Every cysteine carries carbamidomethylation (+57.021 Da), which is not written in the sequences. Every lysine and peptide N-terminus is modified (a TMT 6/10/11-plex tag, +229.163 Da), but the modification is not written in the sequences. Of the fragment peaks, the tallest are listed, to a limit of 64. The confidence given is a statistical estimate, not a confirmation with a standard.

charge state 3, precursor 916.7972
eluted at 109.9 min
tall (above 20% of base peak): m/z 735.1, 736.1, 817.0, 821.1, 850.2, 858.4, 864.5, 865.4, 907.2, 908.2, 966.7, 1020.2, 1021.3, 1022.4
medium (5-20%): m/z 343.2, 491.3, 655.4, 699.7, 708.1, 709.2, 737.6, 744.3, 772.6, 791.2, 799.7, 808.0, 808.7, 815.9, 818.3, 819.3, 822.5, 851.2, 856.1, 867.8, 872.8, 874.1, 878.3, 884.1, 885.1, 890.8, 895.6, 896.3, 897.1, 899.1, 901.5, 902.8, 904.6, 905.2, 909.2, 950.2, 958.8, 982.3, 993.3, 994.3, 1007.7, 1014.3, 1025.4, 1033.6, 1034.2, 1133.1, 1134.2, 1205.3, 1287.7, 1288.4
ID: IPS(+79.97)PIGFPSGPQQLLGDPFQGMR
Probability correct: 0.95
Calculated monoisotopic mass: 2747.3709 Da; Share of listed intensity explained: 55%; Bonds covered: 10 of 22; Protein match: Eukaryotic translation initiation factor 4E transporter (Eif4enif1, Q9EST3); Protein positions: 584-606; Observed mass: 2747.370 Da; Residues the ladder does not order: I1-I5, P8-S9, G10-Q13, P18-M22
Fragment ions: {"y6": 735.1, "y6 13C": 736.1, "y14^2+": 772.6, "b13^2+": 808.7, "y15^2+ or b14-98^2+": 815.9, "y7": 850.2, "y7 13C": 851.2, "y16^2+ or b14^2+": 864.5, "b6": 874.1, "precursor-98^3+": 884.1, "y8": 907.2, "y8 13C": 908.2, "b16^2+": 950.2, "b17-98^2+": 958.8, "y18^2+": 966.7, "a7": 993.3, "b17^2+": 1007.7, "y9": 1020.2, "b7": 1021.3, "b7 13C": 1022.4, "b9": 1205.3, "b22^2+": 1287.7}

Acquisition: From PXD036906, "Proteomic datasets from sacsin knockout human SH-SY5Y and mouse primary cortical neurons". Species: Mus musculus. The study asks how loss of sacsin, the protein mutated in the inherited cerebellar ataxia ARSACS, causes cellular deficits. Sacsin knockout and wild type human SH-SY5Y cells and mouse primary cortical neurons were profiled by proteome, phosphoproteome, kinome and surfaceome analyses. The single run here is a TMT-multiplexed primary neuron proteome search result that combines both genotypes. The protease used was trypsin. MS/MS fragmentation: CID. Low-resolution MS/MS; allow 0.5 m/z on fragment masses.